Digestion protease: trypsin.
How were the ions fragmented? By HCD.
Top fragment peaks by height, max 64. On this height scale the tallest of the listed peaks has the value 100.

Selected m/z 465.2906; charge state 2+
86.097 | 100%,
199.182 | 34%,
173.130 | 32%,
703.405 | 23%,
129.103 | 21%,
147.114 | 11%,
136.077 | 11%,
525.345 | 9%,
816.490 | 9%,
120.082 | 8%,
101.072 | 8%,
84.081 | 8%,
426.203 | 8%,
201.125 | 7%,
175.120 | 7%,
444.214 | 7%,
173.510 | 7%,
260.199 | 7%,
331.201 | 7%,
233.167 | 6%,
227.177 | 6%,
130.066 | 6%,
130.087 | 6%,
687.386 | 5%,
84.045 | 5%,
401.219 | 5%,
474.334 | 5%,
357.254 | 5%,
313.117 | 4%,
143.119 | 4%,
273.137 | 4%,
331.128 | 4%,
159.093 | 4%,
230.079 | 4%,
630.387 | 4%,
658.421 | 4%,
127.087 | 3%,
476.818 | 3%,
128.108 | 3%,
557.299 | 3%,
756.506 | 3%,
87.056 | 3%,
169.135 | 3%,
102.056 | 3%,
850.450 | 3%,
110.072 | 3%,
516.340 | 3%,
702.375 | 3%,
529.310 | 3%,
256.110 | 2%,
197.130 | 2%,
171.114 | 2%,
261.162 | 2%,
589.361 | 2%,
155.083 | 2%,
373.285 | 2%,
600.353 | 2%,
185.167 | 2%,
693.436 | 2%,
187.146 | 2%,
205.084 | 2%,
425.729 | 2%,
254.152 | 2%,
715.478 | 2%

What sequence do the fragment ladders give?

Precursor at m/z 465.2906 and 2+, hence neutral mass 928.567 Da.

For the y series, read from the C-terminus and start from water plus a proton (19.018):
y1 147.114: +128.096 = K
y2 260.199: +113.085 = L/I
y3 373.285: +113.086 = L/I
y4 474.334: +101.049 = T
y5 589.361: +115.027 = D
y6 703.405: +114.044 = N
y7 816.490: +113.085 = L/I
From the last y ion to the whole peptide (MH+): 113.08 = L/I

b ions, from the N-terminus, starting at a proton (1.007):
b2 227.177: +226.170 = a mass that would fit L/I + L/I
b(n) 557.299: +330.122 = a stretch that the mass alone does not identify
From the final b ion to the full peptide (MH+, water subtracted): 354.26 = a stretch that the mass alone does not identify

Match = IINDTLIK, mass (calc.) = 928.559 Da. Telling L from I takes more than these masses.

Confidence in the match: 0.99
Marked peaks:
86.10	immonium L/I
199.18	a_2
703.41	y_6
129.10	y_1-H2O
147.11	y_1
816.49	y_7
84.08	immonium K-NH3
444.21	internal-INDT
260.20	y_2
227.18	b_2
130.09	y_1-NH3
474.33	y_4
313.12	internal-NDT-H2O
331.13	internal-NDT
230.08	internal-ND
557.30	b_5
87.06	immonium N
589.36	y_5
373.29	y_3